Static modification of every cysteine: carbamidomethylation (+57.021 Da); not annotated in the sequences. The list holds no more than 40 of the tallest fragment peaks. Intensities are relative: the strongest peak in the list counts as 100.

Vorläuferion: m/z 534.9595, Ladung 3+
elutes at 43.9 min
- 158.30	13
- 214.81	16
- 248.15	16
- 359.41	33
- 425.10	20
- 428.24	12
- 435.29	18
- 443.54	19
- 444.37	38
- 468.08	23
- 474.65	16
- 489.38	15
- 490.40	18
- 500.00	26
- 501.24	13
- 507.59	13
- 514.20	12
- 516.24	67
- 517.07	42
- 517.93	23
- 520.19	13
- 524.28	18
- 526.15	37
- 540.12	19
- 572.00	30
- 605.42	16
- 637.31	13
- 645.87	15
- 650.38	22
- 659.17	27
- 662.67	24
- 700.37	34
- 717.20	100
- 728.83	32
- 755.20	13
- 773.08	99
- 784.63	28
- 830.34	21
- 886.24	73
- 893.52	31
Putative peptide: ITEDLSGGILQDLTK
How sure: 99%
Theoretical neutral mass: 1601.8512 Da; Mass error: +3.4 ppm; Protein match: PTS system IID component (Man family) (C8U37_10883, A0A2T5IL09); Order not shown by the fragments: I1-T2, E3-L5, Q11-T14
Peak identities: y6 at 717.20, b8 at 773.08, b9 at 886.24, y10++ at 516.24, y8++ at 444.37, b14++ at 728.83, b6 at 659.17, b10++ at 500.00, y7 at 830.34, b9++ at 443.54, b2 at 214.81, b8-H2O at 755.20

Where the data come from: Organism of origin: Trichococcus patagoniensis. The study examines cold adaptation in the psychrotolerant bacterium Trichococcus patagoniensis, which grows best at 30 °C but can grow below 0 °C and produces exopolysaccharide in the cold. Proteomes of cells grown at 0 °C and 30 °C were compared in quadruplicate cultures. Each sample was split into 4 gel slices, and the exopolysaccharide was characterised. Digestion enzyme: trypsin. Acquisition details: instrument LTQ Orbitrap, fragmentation CID. The fragment scans are low resolution (about ±0.5 m/z).